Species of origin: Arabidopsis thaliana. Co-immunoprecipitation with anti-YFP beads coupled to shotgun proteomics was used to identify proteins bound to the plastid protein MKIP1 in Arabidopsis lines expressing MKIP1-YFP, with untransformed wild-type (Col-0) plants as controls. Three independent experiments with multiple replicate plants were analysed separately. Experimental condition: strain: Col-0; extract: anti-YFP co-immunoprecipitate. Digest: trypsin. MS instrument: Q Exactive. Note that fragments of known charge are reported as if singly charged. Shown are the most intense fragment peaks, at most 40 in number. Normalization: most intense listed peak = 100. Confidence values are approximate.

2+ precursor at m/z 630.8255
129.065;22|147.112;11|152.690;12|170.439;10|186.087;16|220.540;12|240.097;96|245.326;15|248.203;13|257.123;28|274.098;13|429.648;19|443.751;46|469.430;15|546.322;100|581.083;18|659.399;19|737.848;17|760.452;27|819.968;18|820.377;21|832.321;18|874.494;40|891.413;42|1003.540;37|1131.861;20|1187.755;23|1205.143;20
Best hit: EQENTISALQK
Reliability: 99%
Molecular formula: C52H89N15O21; Monoisotopic mass: 1259.6357 Da; Precursor error: +0.6 ppm; Explained intensity: 44%; Measured neutral mass: 1259.636 Da
Fragment assignments:
- y1, 147.112
- b2-H2O, 240.097
- y5, 546.322
- y6, 659.399
- y7, 760.452
- y8, 874.494
- y9, 1003.540